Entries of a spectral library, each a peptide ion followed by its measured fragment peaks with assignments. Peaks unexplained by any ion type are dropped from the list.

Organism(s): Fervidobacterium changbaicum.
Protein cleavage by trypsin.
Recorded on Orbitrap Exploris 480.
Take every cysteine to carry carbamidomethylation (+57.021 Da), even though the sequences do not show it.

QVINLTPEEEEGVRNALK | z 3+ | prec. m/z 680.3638
```
129.102|30 (y1-H2O);
130.086|14 (y1-NH3);
147.113|21 (y1);
171.112|6 (int(TP-CO));
199.107|6 (int(TP));
200.139|88 (a2);
210.124|19 (b2-H2O);
211.108|8 (b2-NH3);
215.139|10 (int(LT));
227.102|8 (int(PE));
228.134|93 (b2);
260.196|7 (y2);
323.208|7 (b3-H2O);
324.192|11 (b3-NH3);
329.182|14 (int(NLT));
341.218|16 (b3);
356.145|14 (int(PEE));
437.249|8 (b4-H2O);
438.234|8 (b4-NH3);
442.266|6 (int(INLT));
485.185|6 (int(PEEE));
550.339|11 (b5-H2O);
551.324|11 (b5-NH3);
572.800|9 (y10^2);
651.384|8 (b6-H2O);
674.360|18 (precursor-H2O^3);
685.847|100 (y12^2);
727.865|8 (y13-NH3^2);
736.370|39 (y13^2);
757.470|15 (y7);
792.917|8 (y14^2);
793.414|10 (y14^2+i);
849.938|18 (y15^2);
881.442|7 (b16-H2O^2);
886.510|13 (y8);
906.476|15 (y16^2);
938.482|9 (b17-NH3^2);
1015.555|16 (y9);
1144.586|17 (y10);
1273.635|10 (y11);
1370.685|70 (y12);
1471.738|7 (y13)
```
Estimated confidence: 0.99

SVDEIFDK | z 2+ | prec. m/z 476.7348
```
120.081|18 (Imm-F);
129.102|31 (y1-H2O);
130.086|10 (y1-NH3);
147.113|20 (y1);
159.113|100 (a2);
187.108|12 (b2);
262.140|14 (y2);
358.161|10 (int(DEI));
376.189|3 (int(IFD));
409.208|17 (y3);
522.293|6 (y4);
766.359|29 (y6)
```
Estimated confidence: 0.99

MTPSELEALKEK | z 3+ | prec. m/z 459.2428
```
129.102|84 (y1-H2O);
130.086|22 (y1-NH3);
147.112|39 (y1);
205.100|100 (a2);
233.095|45 (b2);
258.145|18 (y2-H2O);
276.154|23 (y2);
296.124|18 (int(PSE-H2O));
314.134|25 (int(PSE));
381.878|35 (y10^3);
404.249|24 (y3);
427.216|14 (int(PSEL));
517.332|17 (y4);
523.789|15 (y9^2);
572.313|63 (y10^2);
588.373|29 (y5);
627.297|12 (int(PSELEA));
717.416|32 (y6);
830.498|32 (y7);
959.533|23 (y8);
1046.570|60 (y9)
```
Estimated confidence: 0.99

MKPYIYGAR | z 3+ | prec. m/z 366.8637
```
129.066|3 (int(GA));
136.075|100 (Imm-Y);
158.092|12 (y1-NH3);
175.119|29 (y1);
221.092|5 (int(YG));
229.129|6 (y2-NH3);
233.128|15 (int(PY-CO));
233.623|4 (y4^2);
246.155|10 (y2);
260.143|4 (b2);
261.123|19 (int(PY));
286.151|6 (y3-NH3);
303.177|53 (y3);
374.207|7 (int(PYI));
389.219|4 (int(KPY));
449.211|4 (y4-NH3);
466.240|61 (y4);
502.302|3 (int(KPYI));
503.230|5 (b4-NH3);
520.257|3 (b4);
579.322|5 (y5);
742.386|4 (y6);
839.441|4 (y7)
```
Estimated confidence: 0.98